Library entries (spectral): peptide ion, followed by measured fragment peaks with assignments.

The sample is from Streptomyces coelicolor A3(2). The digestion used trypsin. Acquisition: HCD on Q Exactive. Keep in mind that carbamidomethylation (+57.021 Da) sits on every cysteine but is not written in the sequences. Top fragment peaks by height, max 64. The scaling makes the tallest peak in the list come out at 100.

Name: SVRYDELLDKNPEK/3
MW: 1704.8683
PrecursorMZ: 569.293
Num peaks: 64
102.055 11 imm. E
110.071 14
112.086 17 imm. R-NH3
115.085 8
129.101 79 y1-H2O
130.085 35 y1-NH3
136.075 16 imm. Y
147.112 30 y1
157.108 9
157.132 8
159.112 35 a2
175.118 15
183.148 4
185.127 7
187.106 9 b2
191.080 8
195.075 8
199.106 19 int(PE-CO)
201.122 10
208.107 13
209.090 8 int(PE-H2O)
215.138 4
225.168 20
226.117 19
227.101 26 int(PE)
244.128 11 y4^2
258.142 13 y2-H2O
275.149 9
276.153 11 y2
324.116 4
341.143 11 int(NPE)
343.205 18 b3
355.195 9 y3-H2O
358.167 10 int(DKN)
371.237 8
373.205 52 y3
382.205 11
399.233 18
418.169 8
435.195 13 int(RYD)
469.238 5 y4-H2O
470.222 9 y4-NH3
471.251 9 int(LDKN)
484.321 5
487.245 17 y4
488.239 9
512.316 16
541.341 49
549.309 5
585.352 5
615.341 16 y5
621.294 65 b5
658.826 5 b11-NH3^2
722.341 25 a6
730.367 24 y6
750.336 100 b6
835.424 13 a7
838.400 8
843.444 9 y7
863.417 37 b7
976.499 5 b8
1091.526 13 b9
1093.517 4
1095.518 5
Estimated probability: 0.99